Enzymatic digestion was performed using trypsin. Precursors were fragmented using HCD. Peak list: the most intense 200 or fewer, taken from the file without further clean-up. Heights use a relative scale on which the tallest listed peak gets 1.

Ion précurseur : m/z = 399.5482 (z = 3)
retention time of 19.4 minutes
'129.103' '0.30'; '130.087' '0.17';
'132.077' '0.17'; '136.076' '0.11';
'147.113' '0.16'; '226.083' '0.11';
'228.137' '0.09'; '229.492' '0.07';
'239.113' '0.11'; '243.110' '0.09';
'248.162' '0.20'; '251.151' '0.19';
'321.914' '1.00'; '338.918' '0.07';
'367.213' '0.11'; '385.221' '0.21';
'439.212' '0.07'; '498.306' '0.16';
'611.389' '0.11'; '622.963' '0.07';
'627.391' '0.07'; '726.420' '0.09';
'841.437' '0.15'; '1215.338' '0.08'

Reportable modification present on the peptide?
Nope.

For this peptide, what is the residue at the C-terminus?
That is lysine (K).

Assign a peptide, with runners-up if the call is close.
INQDDIIHTK - very high

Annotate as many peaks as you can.
| m/z | ion |
|---|---|
| 129.103 | y(1)-H2O |
| 130.087 | y(1)-NH3 |
| 147.113 | y(1) |
| 228.137 | b(2) |
| 248.162 | y(2) |
| 367.213 | y(3)-H2O |
| 385.221 | y(3) |
| 498.306 | y(4) |
| 611.389 | y(5) |
| 726.420 | y(6) |
| 841.437 | y(7) |